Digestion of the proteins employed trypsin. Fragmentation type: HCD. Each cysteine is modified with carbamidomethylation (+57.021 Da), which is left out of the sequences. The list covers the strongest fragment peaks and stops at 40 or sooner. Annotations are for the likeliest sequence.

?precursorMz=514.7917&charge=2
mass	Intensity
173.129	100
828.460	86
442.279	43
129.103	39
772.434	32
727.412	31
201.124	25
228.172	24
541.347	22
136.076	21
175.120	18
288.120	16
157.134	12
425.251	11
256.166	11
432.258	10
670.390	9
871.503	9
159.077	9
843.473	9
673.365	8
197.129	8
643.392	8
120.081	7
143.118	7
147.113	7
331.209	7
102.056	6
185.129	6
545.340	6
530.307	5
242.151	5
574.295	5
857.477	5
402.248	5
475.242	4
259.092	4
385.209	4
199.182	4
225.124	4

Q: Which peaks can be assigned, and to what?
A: immonium E = 102.056; TG internal = 159.077; a2 = 173.129; y1 = 175.120; VP internal = 197.129; b2 = 201.124; TGE internal = 288.120; y4-17 = 425.251; y4 = 442.279; y5 = 541.347; y6 = 670.390; y7 = 727.412; y8 = 828.460

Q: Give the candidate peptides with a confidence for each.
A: SITGEVPGIR
Posterior probability: 99%
Next best: -